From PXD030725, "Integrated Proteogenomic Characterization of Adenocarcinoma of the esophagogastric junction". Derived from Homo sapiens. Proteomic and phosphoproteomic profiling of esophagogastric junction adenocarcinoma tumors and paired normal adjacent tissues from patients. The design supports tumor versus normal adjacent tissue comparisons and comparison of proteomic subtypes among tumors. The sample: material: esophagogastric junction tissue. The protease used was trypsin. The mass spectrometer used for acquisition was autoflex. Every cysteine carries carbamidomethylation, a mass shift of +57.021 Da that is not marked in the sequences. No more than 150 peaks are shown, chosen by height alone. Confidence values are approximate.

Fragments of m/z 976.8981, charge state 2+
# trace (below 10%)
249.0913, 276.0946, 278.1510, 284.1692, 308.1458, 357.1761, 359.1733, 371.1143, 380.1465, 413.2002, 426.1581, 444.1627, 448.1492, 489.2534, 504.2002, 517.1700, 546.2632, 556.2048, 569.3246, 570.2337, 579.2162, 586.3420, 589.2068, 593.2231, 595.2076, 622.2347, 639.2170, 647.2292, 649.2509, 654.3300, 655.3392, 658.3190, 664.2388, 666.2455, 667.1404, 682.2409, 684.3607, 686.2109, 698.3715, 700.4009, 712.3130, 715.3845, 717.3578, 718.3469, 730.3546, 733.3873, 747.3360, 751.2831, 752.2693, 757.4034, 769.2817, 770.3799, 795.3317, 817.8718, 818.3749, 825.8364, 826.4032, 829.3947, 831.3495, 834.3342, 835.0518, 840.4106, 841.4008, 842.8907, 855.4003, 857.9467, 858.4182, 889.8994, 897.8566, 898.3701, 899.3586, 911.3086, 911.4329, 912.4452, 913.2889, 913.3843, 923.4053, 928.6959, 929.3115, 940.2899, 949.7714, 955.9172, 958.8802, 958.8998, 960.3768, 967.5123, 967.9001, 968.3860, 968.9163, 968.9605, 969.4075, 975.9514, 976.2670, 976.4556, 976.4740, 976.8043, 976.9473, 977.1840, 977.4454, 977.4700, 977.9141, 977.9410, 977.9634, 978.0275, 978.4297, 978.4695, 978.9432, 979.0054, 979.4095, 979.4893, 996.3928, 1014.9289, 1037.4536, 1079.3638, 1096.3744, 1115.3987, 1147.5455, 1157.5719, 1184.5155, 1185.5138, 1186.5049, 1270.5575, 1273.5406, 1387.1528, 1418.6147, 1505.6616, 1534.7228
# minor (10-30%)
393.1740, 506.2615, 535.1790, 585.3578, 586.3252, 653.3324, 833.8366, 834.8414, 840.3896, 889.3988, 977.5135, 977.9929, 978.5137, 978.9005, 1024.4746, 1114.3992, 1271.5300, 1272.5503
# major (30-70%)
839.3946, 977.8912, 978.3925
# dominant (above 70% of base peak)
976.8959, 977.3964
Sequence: GTECSFSCNAGEFLDMK, probability 99%
Monoisotopic mass: 1951.7750 Da | Error: +3.4 ppm | Backbone bonds with an ion: 11 of 16 | From protein: Endosome/lysosome-associated apoptosis and autophagy regulator 1 (ELAPOR1, Q6UXG2) | Protein positions: 88-104 | Neutral mass: 1951.782 Da | Order not fixed by the main ion series: G1-T2, E3-C4, N9-A10, G11-E12, M16-K17
Explained peaks:
278.1510 → y2
393.1740 → y3
448.1492 → b4
506.2615 → y4
517.1700 → b5-H2O
535.1790 → b5
653.3324 → y5
654.3300 → y5 isotope
655.3392 → y5 2nd isotope
664.2388 → b6-H2O
682.2409 → b6
751.2831 → b7-H2O
769.2817 → b7
839.3946 → y7
897.8566 → y15++
911.3086 → b8-H2O
929.3115 → b8
967.9001 → parent-H2O++
968.3860 → parent-NH3++
976.8959 → parent++
977.3964 → parent++ isotope
1024.4746 → y9
1096.3744 → b10-H2O
1114.3992 → b10
1115.3987 → b10 isotope
1184.5155 → y10
1185.5138 → y10 isotope
1271.5300 → y11
1418.6147 → y12
1505.6616 → y13